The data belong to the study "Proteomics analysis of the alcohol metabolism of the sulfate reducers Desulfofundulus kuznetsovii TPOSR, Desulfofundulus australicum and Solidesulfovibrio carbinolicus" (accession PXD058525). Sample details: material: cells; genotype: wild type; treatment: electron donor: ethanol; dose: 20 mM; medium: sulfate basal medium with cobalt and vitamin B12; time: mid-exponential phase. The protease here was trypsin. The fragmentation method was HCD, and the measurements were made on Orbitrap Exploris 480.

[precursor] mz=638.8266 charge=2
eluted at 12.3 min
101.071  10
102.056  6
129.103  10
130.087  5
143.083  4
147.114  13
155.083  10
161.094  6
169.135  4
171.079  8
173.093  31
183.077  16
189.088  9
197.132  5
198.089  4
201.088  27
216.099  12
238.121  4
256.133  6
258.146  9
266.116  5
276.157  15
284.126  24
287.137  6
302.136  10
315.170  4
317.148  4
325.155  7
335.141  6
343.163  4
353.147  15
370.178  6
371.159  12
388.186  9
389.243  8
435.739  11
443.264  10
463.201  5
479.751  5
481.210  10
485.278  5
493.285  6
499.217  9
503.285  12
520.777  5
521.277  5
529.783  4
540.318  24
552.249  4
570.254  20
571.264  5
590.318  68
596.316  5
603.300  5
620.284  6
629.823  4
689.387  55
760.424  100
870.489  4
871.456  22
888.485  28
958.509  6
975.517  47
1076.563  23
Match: EATSQAVSNIEK
Confidence: very strong
Also possible: none
Monoisotopic mass: 1275.6307 Da
Share of listed intensity explained: 79%
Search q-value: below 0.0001
Observed mass: 1275.639 Da
Order not shown by the fragments: E1-A2
Fragment ions:
147.114  y(1)
276.157  y(2)
389.243  y(3)
503.285  y(4)
590.318  y(5)
689.387  y(6)
760.424  y(7)
888.485  y(8)
975.517  y(9)
1076.563  y(10)
201.088  b(2)
302.136  b(3)
129.103  y(1)-H2O
130.087  y(1)-NH3
258.146  y(2)-H2O
485.278  y(4)-H2O
871.456  y(8)-NH3
435.739  y(8)-H2O^2
479.751  y(9)-NH3^2
529.783  y(10)-H2O^2
183.077  b(2)-H2O
284.126  b(3)-H2O
371.159  b(4)-H2O
499.217  b(5)-H2O
570.254  b(6)-H2O
102.056  a(1)
173.093  a(2)
629.823  p-H2O^2
161.094  int. TS-CO
171.079  int. TS-H2O
189.088  int. TS
198.089  int. SQ-H2O
216.099  int. SQ
287.137  int. SQA
315.170  int. SNI
317.148  int. TSQ
388.186  int. ATSQ
101.071  immonium Q